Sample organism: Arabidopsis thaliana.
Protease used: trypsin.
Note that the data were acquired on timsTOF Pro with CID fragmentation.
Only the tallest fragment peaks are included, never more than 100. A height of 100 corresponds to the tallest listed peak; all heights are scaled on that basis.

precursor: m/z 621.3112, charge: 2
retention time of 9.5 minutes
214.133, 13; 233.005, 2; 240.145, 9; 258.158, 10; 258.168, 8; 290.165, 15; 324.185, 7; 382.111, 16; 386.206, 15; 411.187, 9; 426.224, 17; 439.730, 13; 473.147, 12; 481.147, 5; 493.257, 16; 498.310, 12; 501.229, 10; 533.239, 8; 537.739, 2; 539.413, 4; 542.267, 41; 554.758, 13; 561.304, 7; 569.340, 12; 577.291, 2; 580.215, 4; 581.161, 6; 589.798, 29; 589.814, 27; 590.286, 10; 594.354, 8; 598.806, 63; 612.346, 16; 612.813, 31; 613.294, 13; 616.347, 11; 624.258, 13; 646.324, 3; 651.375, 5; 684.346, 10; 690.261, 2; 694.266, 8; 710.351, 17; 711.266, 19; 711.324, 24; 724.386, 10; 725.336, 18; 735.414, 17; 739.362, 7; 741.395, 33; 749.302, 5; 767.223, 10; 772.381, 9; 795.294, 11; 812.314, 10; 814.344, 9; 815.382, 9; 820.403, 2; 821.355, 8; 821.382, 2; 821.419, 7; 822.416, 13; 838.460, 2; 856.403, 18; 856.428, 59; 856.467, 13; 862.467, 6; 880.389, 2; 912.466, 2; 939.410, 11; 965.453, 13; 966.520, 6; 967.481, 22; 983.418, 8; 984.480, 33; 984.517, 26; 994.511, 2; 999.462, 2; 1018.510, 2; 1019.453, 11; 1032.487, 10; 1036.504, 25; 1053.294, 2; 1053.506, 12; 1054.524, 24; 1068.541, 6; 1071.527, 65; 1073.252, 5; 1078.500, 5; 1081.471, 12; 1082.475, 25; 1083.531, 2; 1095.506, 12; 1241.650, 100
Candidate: [Carbamidomethyl]-LSQDENHTIK
Confidence: leaning, 80%
Other candidates: another sequence or form (doubtful, 20%)
Observed mass: 1240.608 Da
Peak assignments:
1071.527  y9
856.428  y7
984.480  y8
741.395  y6
612.346  y5
386.206  b3
1095.506  b9
498.310  y4
1053.506  y9-H2O
501.229  b4
1078.500  b9-NH3